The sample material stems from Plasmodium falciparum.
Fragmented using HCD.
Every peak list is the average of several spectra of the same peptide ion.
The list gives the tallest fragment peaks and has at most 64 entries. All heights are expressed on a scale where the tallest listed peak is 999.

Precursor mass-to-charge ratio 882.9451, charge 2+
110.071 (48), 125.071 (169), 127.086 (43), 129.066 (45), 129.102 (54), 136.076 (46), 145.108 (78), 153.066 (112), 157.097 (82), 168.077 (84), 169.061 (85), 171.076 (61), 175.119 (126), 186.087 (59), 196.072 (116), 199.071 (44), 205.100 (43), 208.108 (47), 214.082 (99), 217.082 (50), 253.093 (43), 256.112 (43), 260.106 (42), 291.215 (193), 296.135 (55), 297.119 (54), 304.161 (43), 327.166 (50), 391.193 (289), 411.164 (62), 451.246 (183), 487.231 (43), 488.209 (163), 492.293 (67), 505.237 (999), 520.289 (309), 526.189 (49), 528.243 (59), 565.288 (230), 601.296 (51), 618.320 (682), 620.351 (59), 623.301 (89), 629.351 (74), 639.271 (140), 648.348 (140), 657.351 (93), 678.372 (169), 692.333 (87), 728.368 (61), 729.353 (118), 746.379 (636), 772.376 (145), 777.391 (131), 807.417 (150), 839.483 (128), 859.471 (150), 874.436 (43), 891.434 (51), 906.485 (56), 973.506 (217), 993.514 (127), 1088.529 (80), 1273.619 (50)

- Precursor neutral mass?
  Mass (neutral) 1763.876 Da, computed as (m/z − 1.00728) × 2.

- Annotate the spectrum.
  291.22 y1 +K[iTRAQ4plex] | 451.25 y2 +C[Carbamidomethyl] | 565.29 y3 +N | 678.37 y4 +L | 807.42 y5 +E | 906.49 y6 +V | 993.51 y7 +S | 623.30 y9++ +HD | 520.29 b3 +[iTRAQ4plex]-VFE | 657.35 b4 +H | 772.38 b5 +D | 492.29 a3 | 629.35 a4 | 874.44 p-NH3++ | 110.07 H immonium | 145.11 cleaved tag

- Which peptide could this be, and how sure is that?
  * [iTRAQ4plex]-VFEHDSVELNC[Carbamidomethyl]K[iTRAQ4plex]	0.99

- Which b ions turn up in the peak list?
  b3, b4 and b5.